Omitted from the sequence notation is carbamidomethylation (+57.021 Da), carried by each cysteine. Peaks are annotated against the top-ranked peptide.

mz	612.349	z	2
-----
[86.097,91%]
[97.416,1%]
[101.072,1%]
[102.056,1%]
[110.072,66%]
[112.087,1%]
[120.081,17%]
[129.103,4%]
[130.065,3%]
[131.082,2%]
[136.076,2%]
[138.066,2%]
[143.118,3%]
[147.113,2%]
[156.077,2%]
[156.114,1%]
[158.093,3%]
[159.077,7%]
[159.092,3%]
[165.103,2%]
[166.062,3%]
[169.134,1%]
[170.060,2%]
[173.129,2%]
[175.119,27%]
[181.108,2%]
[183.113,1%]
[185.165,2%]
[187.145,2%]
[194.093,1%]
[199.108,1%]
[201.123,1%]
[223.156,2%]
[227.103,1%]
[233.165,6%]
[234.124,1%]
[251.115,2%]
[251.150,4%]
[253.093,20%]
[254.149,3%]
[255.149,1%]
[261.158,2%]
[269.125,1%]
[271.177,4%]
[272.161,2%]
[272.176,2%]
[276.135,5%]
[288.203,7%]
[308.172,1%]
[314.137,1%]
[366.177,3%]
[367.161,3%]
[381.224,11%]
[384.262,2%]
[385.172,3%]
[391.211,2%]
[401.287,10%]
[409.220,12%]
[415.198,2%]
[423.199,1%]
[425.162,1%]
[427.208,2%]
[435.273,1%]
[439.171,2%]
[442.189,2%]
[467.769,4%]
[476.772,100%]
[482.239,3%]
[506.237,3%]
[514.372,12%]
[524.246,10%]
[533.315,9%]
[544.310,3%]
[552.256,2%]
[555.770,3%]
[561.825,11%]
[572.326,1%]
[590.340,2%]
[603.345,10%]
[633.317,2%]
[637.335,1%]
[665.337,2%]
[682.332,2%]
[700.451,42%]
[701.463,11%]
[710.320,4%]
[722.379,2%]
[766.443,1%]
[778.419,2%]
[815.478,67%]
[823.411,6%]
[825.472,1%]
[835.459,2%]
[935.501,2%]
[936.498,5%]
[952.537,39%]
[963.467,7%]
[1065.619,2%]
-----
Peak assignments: {"175.119": "y1", "288.203": "y2", "401.287": "y3", "514.372": "y4", "700.451": "y5", "815.478": "y6", "952.537": "y7", "476.772": "y7 2+", "1065.619": "y8", "533.315": "y8 2+", "561.825": "y9 2+", "159.077": "b2", "272.161": "b3", "409.220": "b4", "524.246": "b5", "710.320": "b6", "823.411": "b7", "936.498": "b8", "158.093": "y1-NH3", "271.177": "y2-NH3", "384.262": "y3-NH3", "467.769": "y7-H2O 2+", "254.149": "b3-H2O", "391.211": "b4-H2O", "506.237": "b5-H2O", "131.082": "a2", "381.224": "a4", "682.332": "a6", "603.345": "prec-H2O 2+", "223.156": "internal IH-CO", "251.150": "internal IH", "253.093": "internal HD", "308.172": "internal GIH", "366.177": "internal IHD", "415.198": "internal DWL", "423.199": "internal GIHD", "439.171": "internal HDW", "552.256": "internal IHDW", "86.097": "imm(L/I)", "110.072": "imm(H)", "112.087": "imm(R-NH3)", "159.092": "imm(W)", "701.463": "y5 isotope"}
Candidates, best first:
  TGIHDWLLLR [0.99]
Molecular formula: C57H90N16O14
Bond coverage: 9 of 9
Observed mass: 1222.683 Da

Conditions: Sample: Photorhabdus laumondii. The enzyme used for digestion was trypsin. Spectra were acquired on Q Exactive.